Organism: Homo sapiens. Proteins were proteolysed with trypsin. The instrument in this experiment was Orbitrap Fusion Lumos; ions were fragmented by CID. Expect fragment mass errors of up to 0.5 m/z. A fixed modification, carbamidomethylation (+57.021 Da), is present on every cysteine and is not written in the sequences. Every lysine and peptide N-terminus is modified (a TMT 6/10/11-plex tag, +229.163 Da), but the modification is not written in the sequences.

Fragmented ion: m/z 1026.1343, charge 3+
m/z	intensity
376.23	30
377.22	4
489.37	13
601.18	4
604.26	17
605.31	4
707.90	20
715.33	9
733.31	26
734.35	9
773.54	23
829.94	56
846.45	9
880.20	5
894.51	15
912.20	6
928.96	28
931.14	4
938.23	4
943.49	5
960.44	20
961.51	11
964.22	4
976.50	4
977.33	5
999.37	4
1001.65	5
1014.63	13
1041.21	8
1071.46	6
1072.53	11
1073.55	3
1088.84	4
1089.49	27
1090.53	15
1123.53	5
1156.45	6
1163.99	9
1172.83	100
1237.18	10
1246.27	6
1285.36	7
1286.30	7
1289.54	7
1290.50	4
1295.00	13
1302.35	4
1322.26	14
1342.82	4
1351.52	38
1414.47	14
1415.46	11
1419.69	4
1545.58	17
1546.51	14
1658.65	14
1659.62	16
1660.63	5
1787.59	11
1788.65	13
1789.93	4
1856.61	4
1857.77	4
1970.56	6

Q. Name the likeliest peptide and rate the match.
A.
1. AT[+79.9663]EDGEEDEEMIESIENLEDLK - very strong

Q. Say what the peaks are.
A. 376.23 = y_1; 377.22 = y_1 isotope; 489.37 = y_2; 604.26 = y_3; 605.31 = y_3 isotope; 707.90 = b_10^2+; 715.33 = y_4-18; 733.31 = y_4; 734.35 = y_4 isotope; 773.54 = b_11^2+; 829.94 = b_12^2+; 846.45 = y_5; 894.51 = b_13^2+; 912.20 = b_6; 928.96 = b_14-18^2+; 960.44 = y_6; 961.51 = y_6 isotope; 1041.21 = b_7; 1071.46 = y_7-18; 1072.53 = y_7-17; 1073.55 = y_7-17 isotope; 1089.49 = y_7; 1090.53 = y_7 isotope; 1123.53 = b_18-98^2+; 1156.45 = b_8; 1172.83 = b_18^2+; 1237.18 = b_19^2+; 1285.36 = b_9; 1295.00 = b_20^2+; 1302.35 = b_21-98^2+; 1351.52 = b_21^2+; 1414.47 = b_10; 1415.46 = b_10 isotope; 1545.58 = b_11; 1546.51 = b_11 isotope; 1658.65 = b_12; 1659.62 = b_12 isotope; 1787.59 = b_13; 1788.65 = b_13 isotope; 1856.61 = b_14-18; 1857.77 = b_14-18 isotope

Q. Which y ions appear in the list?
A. y1, y2, y3, y4, y5, y6 and y7.

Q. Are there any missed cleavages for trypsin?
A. No missed cleavages.

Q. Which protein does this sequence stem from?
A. DNA replication licensing factor MCM2 (MCM2, P49736), residues 157 to 178.

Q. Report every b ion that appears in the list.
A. b6, b7, b8, b9, b10, b11, b12, b13, b18, b19, b20 and b21.